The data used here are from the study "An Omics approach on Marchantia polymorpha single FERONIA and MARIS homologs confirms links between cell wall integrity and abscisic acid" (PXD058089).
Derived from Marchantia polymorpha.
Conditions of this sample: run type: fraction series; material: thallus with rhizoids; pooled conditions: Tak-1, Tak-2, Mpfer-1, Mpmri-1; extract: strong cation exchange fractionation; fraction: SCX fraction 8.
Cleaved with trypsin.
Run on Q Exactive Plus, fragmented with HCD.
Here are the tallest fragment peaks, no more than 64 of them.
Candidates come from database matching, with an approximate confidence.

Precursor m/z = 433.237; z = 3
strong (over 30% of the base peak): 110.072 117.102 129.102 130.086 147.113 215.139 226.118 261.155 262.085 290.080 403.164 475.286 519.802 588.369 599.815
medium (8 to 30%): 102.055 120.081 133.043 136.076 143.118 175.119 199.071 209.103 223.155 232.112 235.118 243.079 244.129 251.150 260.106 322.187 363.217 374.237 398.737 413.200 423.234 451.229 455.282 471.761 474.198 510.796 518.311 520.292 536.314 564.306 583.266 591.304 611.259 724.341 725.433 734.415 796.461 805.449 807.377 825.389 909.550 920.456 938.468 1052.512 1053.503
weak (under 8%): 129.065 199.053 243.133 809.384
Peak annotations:
147.113	y1 +K
261.155	y2 +N
374.237	y3 +L
475.286	y4 +T
588.369	y5 +I
725.433	y6 +H
363.217	y6^2
796.461	y7 +A
398.737	y7^2
909.550	y8 +L
455.282	y8^2
519.802	y9^2 +E
599.815	y10^2 +C(+57.02)
260.106	b2 +VC(+57.02)
129.102	y1-H2O
130.086	y1-NH3
244.129	y2-NH3
510.796	y9-H2O^2
591.304	y10-NH3^2
232.112	a2
209.103	int. AH
215.139	int. IT
223.155	int. HI-CO
243.133	int. EL
251.150	int. HI
262.085	int. C(+57.02)E-CO
290.080	int. C(+57.02)E
322.187	int. LAH
403.164	int. C(+57.02)EL
423.234	int. AHIT
451.229	int. ELAH
474.198	int. C(+57.02)ELA
102.055	E immonium
110.072	H immonium
133.043	C(cam) immonium
Top candidate: VC(+57.02)ELAHITLNK
Estimated confidence: 99%
Modified residues: carbamidomethylation on C2
Matched intensity: 71%
Bond coverage: 10 of 10
Source protein: Serine hydroxymethyltransferase (AXG93_313s1130, A0A176VGA1)
Location: 363-373
Taxon: Marchantia polymorpha
Observed mass: 1296.689 Da
Stretches of unproven order: none